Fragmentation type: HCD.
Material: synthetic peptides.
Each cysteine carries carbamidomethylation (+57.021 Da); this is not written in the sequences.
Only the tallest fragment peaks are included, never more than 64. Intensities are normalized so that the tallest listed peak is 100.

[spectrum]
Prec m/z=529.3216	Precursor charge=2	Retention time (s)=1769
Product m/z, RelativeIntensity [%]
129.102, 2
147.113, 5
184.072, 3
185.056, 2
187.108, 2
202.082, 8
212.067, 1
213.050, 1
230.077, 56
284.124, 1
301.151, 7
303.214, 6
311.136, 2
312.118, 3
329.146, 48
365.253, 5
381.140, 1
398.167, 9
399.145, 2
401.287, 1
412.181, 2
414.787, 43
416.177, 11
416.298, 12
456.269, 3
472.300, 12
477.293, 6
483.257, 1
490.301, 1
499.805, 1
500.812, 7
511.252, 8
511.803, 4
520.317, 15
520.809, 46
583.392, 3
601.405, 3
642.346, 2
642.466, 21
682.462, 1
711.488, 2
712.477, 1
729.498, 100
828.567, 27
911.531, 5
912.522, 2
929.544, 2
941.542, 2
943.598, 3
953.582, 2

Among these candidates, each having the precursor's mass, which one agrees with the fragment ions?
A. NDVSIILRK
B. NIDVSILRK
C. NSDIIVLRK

Pick A, NDVSIILRK. Matched ions (b and y): 16 for A, 8 for B and 9 for C.

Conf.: 99%
Peaks accounted for: y1 +K = 147.113 | y2 +R = 303.214 | y3 +L = 416.298 | y5 +II = 642.466 | y6 +S = 729.498 | y6++ = 365.253 | y7 +V = 828.567 | y7++ = 414.787 | y8 +D = 943.598 | y8++ = 472.300 | b2 +ND = 230.077 | b3 +V = 329.146 | b4 +S = 416.177 | b6 +II = 642.346 | b8 +LR = 911.531 | b8++ = 456.269 | y1-H2O = 129.102 | y6-H2O = 711.488 | y6-NH3 = 712.477 | b2-H2O = 212.067 | b2-NH3 = 213.050 | b3-H2O = 311.136 | b3-NH3 = 312.118 | b4-H2O = 398.167 | b5-H2O = 511.252 | a2 = 202.082 | a3 = 301.151 | prec-H2O++ = 520.317 | prec-NH3++ = 520.809 | internal VS = 187.108